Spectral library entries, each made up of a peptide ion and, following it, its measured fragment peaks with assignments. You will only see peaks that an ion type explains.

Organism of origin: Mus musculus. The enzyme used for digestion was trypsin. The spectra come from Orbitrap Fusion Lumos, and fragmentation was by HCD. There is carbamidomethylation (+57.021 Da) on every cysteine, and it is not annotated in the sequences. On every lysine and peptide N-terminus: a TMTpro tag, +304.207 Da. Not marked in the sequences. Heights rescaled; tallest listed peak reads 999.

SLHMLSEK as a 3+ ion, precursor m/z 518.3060
104.053 (62) imm(M)
110.071 (560) imm(H)
201.124 (10) int LS
217.137 (75) int ML-28
245.132 (13) int ML
269.107 (18) int HM
305.215 (52) tag ion
321.699 (999) b3^2
387.219 (175) b4^2
392.247 (160) b1
443.761 (28) b5^2
451.321 (211) y1
477.336 (80) a2
478.273 (30) b6-18^2
487.278 (22) b6^2
487.320 (65) b2-18
505.331 (867) b2
524.793 (18) y6^2
562.353 (28) y2-18
580.363 (154) y2
614.396 (82) a3
642.391 (278) b3
649.386 (24) y3-18
667.396 (499) y3
762.470 (19) y4-18
773.431 (42) b4
780.480 (244) y4
886.515 (14) b5
911.520 (87) y5
Est. probability: 99%

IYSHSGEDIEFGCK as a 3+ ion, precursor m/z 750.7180
110.071 (287) imm(H)
120.081 (55) imm(F)
136.075 (21) imm(Y)
145.061 (17) int SG
225.098 (41) int SH
245.077 (21) int ED
274.103 (17) int SGE
302.099 (30) int GED
305.215 (126) tag ion
306.179 (30) y2^2
389.130 (77) int SGED
390.305 (67) a1
394.225 (72) b4-18^2
403.230 (178) b4^2
418.299 (165) b1
437.740 (43) b5-18^2
446.746 (154) b5^2
451.321 (237) y1
466.251 (81) b6-18^2
475.257 (83) b6^2
530.774 (29) b7-18^2
539.778 (150) b7^2
553.367 (15) a2
581.362 (155) b2
588.287 (180) b8-18^2
597.292 (999) b8^2
611.352 (127) y2
640.400 (26) a3
644.831 (16) b9-18^2
650.386 (106) b3-18
653.835 (68) b9^2
654.337 (69) b9^2 iso1
709.353 (21) b10-18^2
709.851 (33) b10-18^2 iso1
718.356 (83) b10^2
718.858 (84) b10^2 iso1
745.047 (19) p-17^3
777.462 (48) a4
787.443 (29) b4-18
805.454 (105) b4
815.442 (259) y4
892.485 (23) b5
926.478 (53) y5-18
944.485 (190) y5
949.509 (16) b6
1057.570 (48) y6
1172.592 (32) y7
1193.572 (54) b8
1445.701 (17) y10
Est. probability: 99%